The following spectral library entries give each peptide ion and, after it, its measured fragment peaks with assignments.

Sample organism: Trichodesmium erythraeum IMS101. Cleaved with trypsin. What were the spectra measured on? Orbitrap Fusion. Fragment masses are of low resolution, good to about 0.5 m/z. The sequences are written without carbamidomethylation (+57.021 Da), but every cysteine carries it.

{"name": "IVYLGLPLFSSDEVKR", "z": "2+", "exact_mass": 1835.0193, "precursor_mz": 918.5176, "MZ": [136.1,175.1,183.1,185.1,186.1,187.1,213.2,214.2,227.1,249.2,277.2,328.2,331.2,334.1,344.2,376.2,383.3,402.3,413.2,419.2,433.2,439.2,444.2,447.2,457.2,518.3,524.3,531.3,532.2,533.3,541.2,546.3,547.3,556.4,568.3,589.3,589.8,681.4,682.4,695.3,703.4,733.4,759.4,765.3,811.9,820.4,960.0,967.4,968.5,982.3,1037.6,1038.6,1039.5,1049.5,1080.5,1160.6,1177.6,1178.5,1179.0,1179.6,1180.4,1331.7,1347.6,1348.6], "int": [16,8,10,14,18,10,22,13,10,9,11,10,10,22,8,13,10,9,8,9,11,10,9,16,10,20,8,11,9,8,12,10,10,8,7,13,9,10,8,7,9,7,10,10,11,12,8,14,8,7,18,15,8,11,9,13,100,87,13,29,8,8,19,23], "label": ["imm(Y)","y1","","a2","","","b2","","","","","","","","","b3","","y3","","","","","","","","a5","","y4","","","","b5","","","","y10 2+","","","","","","y6","","","","y7","","y8","y8 iso1","","","","","","y9","y10-NH3","y10","y10 iso1","","","","","y12",""]}
Estimated confidence: 99%

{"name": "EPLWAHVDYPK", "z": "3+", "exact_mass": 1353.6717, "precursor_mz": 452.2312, "MZ": [129.1,130.2,132.0,136.1,141.1,147.0,159.1,160.1,181.0,182.1,187.1,192.0,209.1,210.2,226.2,227.2,230.1,237.1,244.2,245.2,272.1,300.2,308.2,334.1,352.1,379.6,380.2,395.2,407.2,408.2,415.2,415.7,416.2,423.2,444.3,480.2,487.3,499.7,500.2,508.2,515.1,516.2,522.2,523.2,558.2,586.2,587.2,592.2,607.3,609.3,610.3,621.3,622.3,655.4,727.2,735.3,755.3,756.3,758.4,759.4,772.3,773.3,829.4,830.4], "int": [18,24,12,34,25,32,100,13,90,12,12,16,100,12,26,11,11,23,79,14,28,9,12,11,36,45,40,19,59,15,31,12,9,43,10,13,17,12,13,25,40,9,31,11,18,41,15,30,10,15,12,54,20,13,10,10,15,11,28,21,15,13,34,27], "label": ["","","","imm(Y)","","y1","imm(W)","","","","","","b2-H2O","","y2-H2O","","","","y2","","","","","","","y6 2+","","","y3","y3 iso1","y7 2+","","","","","","","","","y8 2+ or b4-H2O","","","y4","y4 iso1","","","","","","","","y5","y5 iso1","","","","","","y6","","","","y7",""]}
Estimated confidence: 99%

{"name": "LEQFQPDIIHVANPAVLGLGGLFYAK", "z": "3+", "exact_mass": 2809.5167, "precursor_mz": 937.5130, "MZ": [136.1,213.1,215.1,218.1,231.1,240.1,242.1,243.1,258.1,268.2,276.1,283.1,326.2,371.2,381.2,382.3,386.2,387.1,404.2,439.2,512.2,528.3,529.3,535.3,548.3,550.3,576.2,577.3,603.3,606.2,648.3,649.3,675.4,676.4,698.4,708.3,746.4,747.4,755.3,756.3,804.4,860.5,861.4,862.4,866.6,868.4,888.4,925.5,926.5,975.5,1028.4,1038.5,1039.5,1084.1,1090.5,1136.6,1137.5,1138.5,1139.6,1305.7,1306.7,1312.6,1490.7,1491.8], "int": [29,21,34,23,31,21,23,55,24,22,56,23,49,86,42,24,27,34,36,35,22,50,25,27,48,21,48,28,28,23,23,23,37,21,22,23,45,52,77,43,23,57,41,34,21,25,25,100,65,22,22,63,65,23,31,23,30,34,30,33,50,26,29,27], "label": ["imm(Y)","","a2","y2","","","","b2","","","","","","b3","y3","","","","","","","y4","","","","","","","","","","","","","y6","","y15 2+","","y7","y7 iso1","","","","","","y8","","y9","y9 iso1","","b19 2+","y10","","","","","y11","","","y13","","","y15","y15 iso1"]}
Estimated confidence: 99%

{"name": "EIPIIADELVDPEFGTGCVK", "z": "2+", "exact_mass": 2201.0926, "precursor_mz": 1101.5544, "MZ": [183.1,210.8,211.1,215.1,324.2,325.2,340.2,341.1,342.2,395.3,396.2,401.2,406.2,407.2,425.3,429.1,431.2,453.3,463.2,464.1,492.2,497.2,510.3,514.3,542.3,564.3,580.2,611.2,621.3,639.3,671.3,724.4,731.1,752.4,754.5,768.3,769.5,774.4,795.4,798.6,802.4,831.2,879.4,916.5,949.3,959.4,979.8,980.3,994.4,995.4,996.4,999.1,1018.3,1033.8,1071.4,1109.4,1110.5,1191.5,1208.5,1209.3,1209.7,1322.8,1433.7,1637.7], "int": [34,10,45,12,17,15,17,10,11,16,11,11,10,23,10,19,10,22,22,11,10,14,17,15,16,11,11,11,28,15,11,12,18,14,26,44,19,15,14,10,10,12,11,10,13,12,37,10,100,70,41,29,10,15,10,26,14,13,21,15,13,12,11,18], "label": ["","","","a2","","","b3","","","","","","y3","","a4","","","b4","y4","","","","","","","y5","","","y6","","","a7","","b7","","y7","y7 iso1","","","","","","y8-H2O","","","","","","y9","y9 iso1","","","","","","y10","y10 iso1","y11-NH3","y11","y11 iso1","","","",""]}
Estimated confidence: 99%